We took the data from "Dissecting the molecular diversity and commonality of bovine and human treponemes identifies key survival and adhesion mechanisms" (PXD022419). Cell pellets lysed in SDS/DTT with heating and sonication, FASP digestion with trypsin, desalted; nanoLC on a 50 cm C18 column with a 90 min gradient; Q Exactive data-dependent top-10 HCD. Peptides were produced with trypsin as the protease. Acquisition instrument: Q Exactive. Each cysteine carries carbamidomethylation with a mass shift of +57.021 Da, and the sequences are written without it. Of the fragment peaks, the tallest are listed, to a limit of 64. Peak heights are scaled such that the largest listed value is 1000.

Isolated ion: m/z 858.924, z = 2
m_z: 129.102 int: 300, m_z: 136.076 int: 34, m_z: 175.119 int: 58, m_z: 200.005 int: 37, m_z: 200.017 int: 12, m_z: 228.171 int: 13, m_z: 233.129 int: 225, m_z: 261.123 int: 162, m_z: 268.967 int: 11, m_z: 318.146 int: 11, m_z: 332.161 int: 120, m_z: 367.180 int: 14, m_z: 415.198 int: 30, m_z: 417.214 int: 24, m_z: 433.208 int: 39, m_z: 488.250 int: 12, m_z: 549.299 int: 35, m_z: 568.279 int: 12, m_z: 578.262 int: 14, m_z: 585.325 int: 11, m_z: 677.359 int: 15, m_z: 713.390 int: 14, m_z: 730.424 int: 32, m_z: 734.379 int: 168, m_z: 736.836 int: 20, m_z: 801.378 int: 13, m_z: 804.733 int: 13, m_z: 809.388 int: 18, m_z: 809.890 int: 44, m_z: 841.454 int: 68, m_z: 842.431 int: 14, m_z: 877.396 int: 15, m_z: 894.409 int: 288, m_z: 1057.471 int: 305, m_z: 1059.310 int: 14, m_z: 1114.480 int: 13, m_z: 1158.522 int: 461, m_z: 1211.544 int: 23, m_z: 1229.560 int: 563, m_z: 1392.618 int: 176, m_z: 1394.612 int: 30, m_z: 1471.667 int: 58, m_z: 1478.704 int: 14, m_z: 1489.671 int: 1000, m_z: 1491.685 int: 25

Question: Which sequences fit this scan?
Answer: VKPYATYCGQSSTVR
Estimated confidence: high, 99%
Other contenders: nothing close

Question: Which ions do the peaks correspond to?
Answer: immonium Y = 136.076 | y1 = 175.119 | b2 = 228.171 | internal PY-28 = 233.129 | internal PY = 261.123 | internal PYA = 332.161 | internal PYAT = 433.208 | y5 = 549.299 | y6 = 677.359 | y7 = 734.379 | y14^2+ = 809.388 | y8 = 894.409 | y9 = 1057.471 | y10 = 1158.522 | y11-18 = 1211.544 | y11 = 1229.560 | y12 = 1392.618 | y13-18 = 1471.667 | y13 = 1489.671

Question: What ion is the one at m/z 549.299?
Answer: At m/z 549.299 the ion is y5, which denotes the last 5 residues (SSTVR), charge 1+.

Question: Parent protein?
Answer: Lipoprotein (FUT82_15535, A0AAE6IW82, Treponema phagedenis), residues 178 to 192 (other genes whose proteins hold it: 1).